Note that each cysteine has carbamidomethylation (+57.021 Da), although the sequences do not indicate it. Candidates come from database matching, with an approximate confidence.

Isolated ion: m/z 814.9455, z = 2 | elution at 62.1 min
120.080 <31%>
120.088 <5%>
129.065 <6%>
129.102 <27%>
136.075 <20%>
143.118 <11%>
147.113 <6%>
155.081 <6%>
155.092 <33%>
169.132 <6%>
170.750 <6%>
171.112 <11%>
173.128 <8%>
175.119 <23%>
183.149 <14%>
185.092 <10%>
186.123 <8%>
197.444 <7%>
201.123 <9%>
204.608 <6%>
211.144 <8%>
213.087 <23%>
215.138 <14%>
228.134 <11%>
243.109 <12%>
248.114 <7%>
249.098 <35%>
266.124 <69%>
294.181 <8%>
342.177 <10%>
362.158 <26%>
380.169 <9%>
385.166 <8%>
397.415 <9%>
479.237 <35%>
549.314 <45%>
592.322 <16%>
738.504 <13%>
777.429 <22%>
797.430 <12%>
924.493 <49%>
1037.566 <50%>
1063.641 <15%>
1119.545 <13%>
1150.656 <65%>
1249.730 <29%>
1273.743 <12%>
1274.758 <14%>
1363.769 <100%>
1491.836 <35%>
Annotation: 175.119: y_1, 549.314: y_4, 777.429: y_6, 924.493: y_7, 1037.566: y_8, 1150.656: y_9, 1249.730: y_10, 1363.769: y_11, 1491.836: y_12, 266.124: b_2, 380.169: b_3, 479.237: b_4, 592.322: b_5, 248.114: b_2-H2O, 249.098: b_2-NH3, 362.158: b_3-H2O, 228.134: internal NI, 243.109: internal QN, 342.177: internal QNV, 120.080: imm F
Peptide matches:
- HQNVLLFIDNIFR (good, 90%)
PTMs: none | Calculated monoisotopic mass: 1627.8835 Da | Mass error: -4.3 ppm | Intensity explained: 66% | Bond coverage: 9 of 12 | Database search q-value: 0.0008 | Observed mass: 1627.876 Da | Order taken from the database: I8-D9, N10-F12

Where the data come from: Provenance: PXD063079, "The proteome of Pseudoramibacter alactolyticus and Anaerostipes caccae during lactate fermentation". Species in the dataset: Anaerostipes caccae and Pseudoramibacter alactolyticus. Sample details: material: cells; time: mid-exponential phase. Digestion: trypsin. Fragmentation by HCD; spectra measured on Q Exactive.